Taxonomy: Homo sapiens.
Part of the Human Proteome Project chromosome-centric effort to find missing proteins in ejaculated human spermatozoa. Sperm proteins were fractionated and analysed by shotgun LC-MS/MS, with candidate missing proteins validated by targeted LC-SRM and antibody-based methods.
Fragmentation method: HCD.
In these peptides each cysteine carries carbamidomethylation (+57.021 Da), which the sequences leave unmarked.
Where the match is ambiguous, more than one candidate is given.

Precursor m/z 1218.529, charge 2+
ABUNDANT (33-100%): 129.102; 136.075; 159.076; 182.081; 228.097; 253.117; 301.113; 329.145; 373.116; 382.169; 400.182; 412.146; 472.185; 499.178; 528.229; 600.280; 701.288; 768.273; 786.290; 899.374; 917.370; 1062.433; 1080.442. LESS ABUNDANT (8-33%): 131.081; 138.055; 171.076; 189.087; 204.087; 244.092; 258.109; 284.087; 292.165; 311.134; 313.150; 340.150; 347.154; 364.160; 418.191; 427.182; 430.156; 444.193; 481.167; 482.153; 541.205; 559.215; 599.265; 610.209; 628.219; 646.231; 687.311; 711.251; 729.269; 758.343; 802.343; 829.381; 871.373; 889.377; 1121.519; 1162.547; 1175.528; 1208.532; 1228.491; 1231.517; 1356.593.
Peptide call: EGDQSETGLYKPCDVSAATSSAY
Posterior probability: 0.99
Molecular formula: C101H154N26O42S
Calculated monoisotopic mass: 2435.0435 Da
Share of listed intensity explained: 56%
Protein: Golgi-associated RAB2 interactor protein 3 (GARIN3, Q8TC56)
Observed mass: 2435.043 Da
Explained peaks:
PCDV internal: 472.185
PCD internal: 373.116
y1: 182.081
b9-H2O: 899.374
a2: 159.076
b4-H2O: 412.146
b5-H2O: 499.178
b10-H2O: 1062.433
y2: 253.117
GDQ internal: 301.113
b10: 1080.442
Y immonium: 136.075
b9: 917.370
b8-H2O: 786.290
y5: 528.229
b3-H2O: 284.087
b6-H2O: 628.219
TS-H2O internal: 171.076
y13: 1356.593
b7-H2O: 729.269
ATSS internal: 347.154
b6: 646.231
PCDVS internal: 559.215
y3: 340.150
b4: 430.156
DQ internal: 244.092
TS internal: 189.087
b11: 1208.532
y4: 427.182
YK internal: 292.165
y6: 599.265